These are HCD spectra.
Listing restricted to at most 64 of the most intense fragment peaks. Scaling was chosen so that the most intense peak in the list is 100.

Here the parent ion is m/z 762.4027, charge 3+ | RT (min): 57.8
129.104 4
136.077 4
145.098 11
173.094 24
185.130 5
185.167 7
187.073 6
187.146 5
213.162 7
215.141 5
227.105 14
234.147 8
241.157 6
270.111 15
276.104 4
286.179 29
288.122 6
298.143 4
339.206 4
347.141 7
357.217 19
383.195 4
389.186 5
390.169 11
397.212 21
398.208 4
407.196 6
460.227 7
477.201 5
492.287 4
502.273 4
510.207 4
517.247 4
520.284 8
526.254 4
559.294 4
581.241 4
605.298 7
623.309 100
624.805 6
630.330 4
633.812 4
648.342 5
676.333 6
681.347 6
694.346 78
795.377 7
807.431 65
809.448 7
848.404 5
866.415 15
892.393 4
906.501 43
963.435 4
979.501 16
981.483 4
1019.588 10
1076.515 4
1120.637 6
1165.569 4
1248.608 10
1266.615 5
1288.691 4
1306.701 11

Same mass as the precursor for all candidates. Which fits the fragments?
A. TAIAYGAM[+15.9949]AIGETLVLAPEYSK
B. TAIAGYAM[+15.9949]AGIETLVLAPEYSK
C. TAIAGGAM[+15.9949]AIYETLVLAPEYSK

A: TAIAYGAM[+15.9949]AIGETLVLAPEYSK.

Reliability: 99%
Peak labels: {"234.147": "y2+ +SK", "397.212": "y3+ +Y", "526.254": "y4+ +E", "623.309": "y5+ +P", "694.346": "y6+ +A", "807.431": "y7+ +L", "906.501": "y8+ +V", "1019.588": "y9+ +L", "1120.637": "y10+ +T", "1306.701": "y12+ +GE", "173.094": "b2+ +TA", "286.179": "b3+ +I", "357.217": "b4+ +A", "520.284": "b5+ +Y", "648.342": "b7+ +GA", "795.377": "b8+ +M[+15.9949]", "866.415": "b9+ +A", "979.501": "b10+ +I", "1165.569": "b12+ +GE", "1266.615": "b13+ +T", "129.104": "y1-H2O+", "605.298": "y5-H2O+", "676.333": "y6-H2O+", "1288.691": "y12-H2O+", "339.206": "b4-H2O+", "502.273": "b5-H2O+", "559.294": "b6-H2O+", "630.330": "b7-H2O+", "848.404": "b9-H2O+", "1248.608": "b13-H2O+", "145.098": "a2+", "492.287": "a5+", "185.130": "internal AI", "185.167": "internal LV-CO", "187.073": "internal GE", "187.146": "internal TL-CO", "213.162": "internal LV", "215.141": "internal TL", "227.105": "internal PE", "270.111": "internal GET-H2O", "276.104": "internal GAM[+15.9949]", "288.122": "internal GET", "298.143": "internal APE", "347.141": "internal GAM[+15.9949]A", "389.186": "internal M[+15.9949]AIG", "390.169": "internal PEY", "477.201": "internal PEYS", "136.077": "imm Y"}